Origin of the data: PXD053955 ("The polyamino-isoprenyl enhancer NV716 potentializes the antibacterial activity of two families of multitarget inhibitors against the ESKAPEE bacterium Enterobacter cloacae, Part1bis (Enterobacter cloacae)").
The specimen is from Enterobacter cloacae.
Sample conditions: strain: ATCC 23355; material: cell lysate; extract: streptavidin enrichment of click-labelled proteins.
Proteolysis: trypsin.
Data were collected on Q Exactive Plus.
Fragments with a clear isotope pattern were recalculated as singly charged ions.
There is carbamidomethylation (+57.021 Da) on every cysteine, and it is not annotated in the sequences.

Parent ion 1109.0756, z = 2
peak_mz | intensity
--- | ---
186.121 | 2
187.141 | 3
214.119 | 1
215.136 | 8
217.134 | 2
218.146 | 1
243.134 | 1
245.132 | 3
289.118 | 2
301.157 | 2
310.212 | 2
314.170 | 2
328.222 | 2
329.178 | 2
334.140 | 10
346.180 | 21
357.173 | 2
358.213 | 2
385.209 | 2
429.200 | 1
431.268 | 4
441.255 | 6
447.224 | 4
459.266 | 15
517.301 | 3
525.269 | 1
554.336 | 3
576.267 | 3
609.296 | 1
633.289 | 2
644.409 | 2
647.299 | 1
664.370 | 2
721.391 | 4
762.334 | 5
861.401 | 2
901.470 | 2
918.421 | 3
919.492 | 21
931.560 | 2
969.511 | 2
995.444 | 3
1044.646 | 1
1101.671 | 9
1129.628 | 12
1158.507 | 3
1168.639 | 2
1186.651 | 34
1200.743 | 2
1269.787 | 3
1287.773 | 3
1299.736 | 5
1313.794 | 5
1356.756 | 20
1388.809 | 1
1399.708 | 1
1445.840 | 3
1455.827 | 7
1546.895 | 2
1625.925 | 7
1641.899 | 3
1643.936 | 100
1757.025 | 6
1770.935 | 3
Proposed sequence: DAFIEGEVGIGPLPTGFGIEAK
Match confidence: confident
Modifications: none
Chemical formula: C102H157N23O32
Explained intensity: 38%
Bond coverage: 13 of 21
Peak annotations: y(5) (517.301), y(6) (664.370), y(7) (721.391), y(9) (919.492), y(11) (1129.628), y(12) (1186.651), y(13) (1299.736), y(14) (1356.756), y(15) (1455.827), y(17) (1641.899), y(18) (1770.935), b(3) (334.140), b(4) (447.224), b(5) (576.267), b(6) (633.289), b(7) (762.334), b(8) (861.401), b(9) (918.421), y(12)-H2O (1168.639), int. IEA (314.170), int. IEGE (429.200)